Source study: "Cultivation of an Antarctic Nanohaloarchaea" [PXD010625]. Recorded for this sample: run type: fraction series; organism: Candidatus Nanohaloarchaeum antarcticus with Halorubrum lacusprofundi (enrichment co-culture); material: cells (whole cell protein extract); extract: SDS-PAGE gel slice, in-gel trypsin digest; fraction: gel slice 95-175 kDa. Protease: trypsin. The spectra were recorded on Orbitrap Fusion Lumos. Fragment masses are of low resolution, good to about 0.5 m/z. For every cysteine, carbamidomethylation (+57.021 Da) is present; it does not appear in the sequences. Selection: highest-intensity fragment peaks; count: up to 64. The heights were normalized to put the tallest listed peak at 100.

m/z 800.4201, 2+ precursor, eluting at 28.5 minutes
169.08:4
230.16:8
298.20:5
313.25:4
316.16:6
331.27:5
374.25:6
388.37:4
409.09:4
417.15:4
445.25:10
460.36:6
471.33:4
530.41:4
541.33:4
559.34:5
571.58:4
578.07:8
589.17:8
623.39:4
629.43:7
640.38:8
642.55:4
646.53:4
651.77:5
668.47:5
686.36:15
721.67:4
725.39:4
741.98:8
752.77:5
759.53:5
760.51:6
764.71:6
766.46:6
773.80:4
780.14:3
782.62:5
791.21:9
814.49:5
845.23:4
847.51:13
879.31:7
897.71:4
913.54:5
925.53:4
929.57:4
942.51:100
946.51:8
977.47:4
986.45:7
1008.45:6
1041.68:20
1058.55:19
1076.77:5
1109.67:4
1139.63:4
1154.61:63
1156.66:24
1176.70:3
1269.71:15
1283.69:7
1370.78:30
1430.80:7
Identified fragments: 460.36 y4; 942.51 y8; 1041.68 y9; 1156.66 y10; 1269.71 y11; 1370.78 y12; 686.36 y12++; 230.16 b2; 331.27 b3; 559.34 b5; 925.53 y8-NH3; 1139.63 y10-NH3; 313.25 b3-H2O; 541.33 b5-H2O; 640.38 b6-H2O; 791.21 p-H2O++
Rank 1: TQTLDVPQQEAITR [almost certain, 99%]
Precursor error: -0.5 ppm
Explained intensity: 44%
Bond coverage: 6 of 13
Measured neutral mass: 1598.826 Da
Residues whose order the peaks leave open: T1-Q2, P7-E10, A11-R14